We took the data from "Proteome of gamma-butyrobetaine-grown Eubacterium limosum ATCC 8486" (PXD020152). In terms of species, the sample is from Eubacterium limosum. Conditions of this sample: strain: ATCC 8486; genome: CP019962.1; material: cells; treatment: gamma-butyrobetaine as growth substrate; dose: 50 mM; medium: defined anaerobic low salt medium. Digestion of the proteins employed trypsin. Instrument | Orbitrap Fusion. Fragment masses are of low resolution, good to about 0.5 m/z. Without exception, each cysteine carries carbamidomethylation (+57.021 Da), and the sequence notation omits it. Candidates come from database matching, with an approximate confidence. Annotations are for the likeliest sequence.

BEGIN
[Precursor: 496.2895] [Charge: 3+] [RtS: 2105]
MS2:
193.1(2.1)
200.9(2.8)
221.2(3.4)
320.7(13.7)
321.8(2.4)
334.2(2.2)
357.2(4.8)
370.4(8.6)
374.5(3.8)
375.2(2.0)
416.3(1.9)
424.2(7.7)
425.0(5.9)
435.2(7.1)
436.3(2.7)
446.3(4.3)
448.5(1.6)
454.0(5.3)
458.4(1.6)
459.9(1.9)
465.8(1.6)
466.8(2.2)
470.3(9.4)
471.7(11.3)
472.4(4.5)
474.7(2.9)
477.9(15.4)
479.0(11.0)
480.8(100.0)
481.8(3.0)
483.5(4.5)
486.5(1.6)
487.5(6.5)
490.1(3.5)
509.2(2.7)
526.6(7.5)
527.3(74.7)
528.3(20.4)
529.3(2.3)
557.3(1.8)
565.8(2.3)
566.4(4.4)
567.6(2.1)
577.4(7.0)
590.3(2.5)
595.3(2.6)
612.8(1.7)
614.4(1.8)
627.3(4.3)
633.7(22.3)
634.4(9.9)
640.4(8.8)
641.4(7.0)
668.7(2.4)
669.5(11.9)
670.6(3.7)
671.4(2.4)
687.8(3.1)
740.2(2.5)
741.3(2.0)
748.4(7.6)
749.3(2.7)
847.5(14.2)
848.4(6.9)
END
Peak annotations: {"y3": 357.2, "y4": 470.3, "y5": 527.3, "y6": 640.4, "y6^2+": 320.7, "y7^2+": 370.4, "y9^2+": 483.5, "y11^2+": 577.4, "y12^2+": 633.7, "b2": 221.2, "b3": 334.2, "b4": 435.2, "b7": 748.4, "b8": 847.5, "b9^2+": 480.8, "b11^2+": 565.8, "b9-18^2+": 471.7, "a2": 193.1, "b4 isotope": 436.3, "y5 isotope": 528.3, "b7 isotope": 749.3, "b8 isotope": 848.4}
Top hit: GYLTSPEVLGIPLK
Confidence: near certain, 99%
Alternative assignments: nothing close
Modified residues: none
Theoretical neutral mass: 1485.8443 Da
Explained intensity: 66%
Cleavages seen: 9 of 13
Residues the ladder does not order: G1-Y2, P6-E7, P12-K14